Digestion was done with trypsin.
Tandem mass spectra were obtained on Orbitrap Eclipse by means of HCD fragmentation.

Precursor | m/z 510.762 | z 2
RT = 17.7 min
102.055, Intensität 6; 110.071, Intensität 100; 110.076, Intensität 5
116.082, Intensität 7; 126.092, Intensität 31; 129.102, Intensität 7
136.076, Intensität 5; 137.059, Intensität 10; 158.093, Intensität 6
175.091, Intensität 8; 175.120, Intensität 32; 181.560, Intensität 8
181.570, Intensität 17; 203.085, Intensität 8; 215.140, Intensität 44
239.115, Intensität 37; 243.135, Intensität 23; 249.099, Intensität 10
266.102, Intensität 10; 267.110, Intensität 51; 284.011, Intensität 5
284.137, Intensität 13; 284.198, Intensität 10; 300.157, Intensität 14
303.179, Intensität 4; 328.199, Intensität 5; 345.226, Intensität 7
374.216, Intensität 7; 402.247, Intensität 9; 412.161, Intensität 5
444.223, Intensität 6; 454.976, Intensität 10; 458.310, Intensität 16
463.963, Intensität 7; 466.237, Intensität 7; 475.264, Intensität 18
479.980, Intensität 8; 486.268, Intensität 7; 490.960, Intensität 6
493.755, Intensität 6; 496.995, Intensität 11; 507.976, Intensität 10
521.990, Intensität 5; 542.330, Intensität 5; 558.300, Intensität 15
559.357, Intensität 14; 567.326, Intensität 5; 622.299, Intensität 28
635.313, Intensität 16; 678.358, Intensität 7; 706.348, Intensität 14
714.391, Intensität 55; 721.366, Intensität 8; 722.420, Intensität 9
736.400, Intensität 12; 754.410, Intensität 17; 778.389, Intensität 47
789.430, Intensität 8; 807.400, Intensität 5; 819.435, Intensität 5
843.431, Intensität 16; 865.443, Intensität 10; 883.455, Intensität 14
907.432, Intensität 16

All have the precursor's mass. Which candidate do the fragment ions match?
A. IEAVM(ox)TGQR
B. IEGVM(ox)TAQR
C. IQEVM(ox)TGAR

Option B. Series b and y, matched ions: 5 for A, 10 for B and 3 for C.

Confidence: 0.99
Peaks accounted for: 175.120 y1 | 303.179 y2 | 374.216 y3 | 475.264 y4 | 622.299 y5 | 721.366 y6 | 778.389 y7 | 907.432 y8 | 243.135 b2 | 300.157 b3 | 158.093 y1-NH3 | 558.300 y5-CH4SO | 714.391 y7-CH4SO | 843.431 y8-CH4SO | 215.140 a2 | 102.055 Imm-E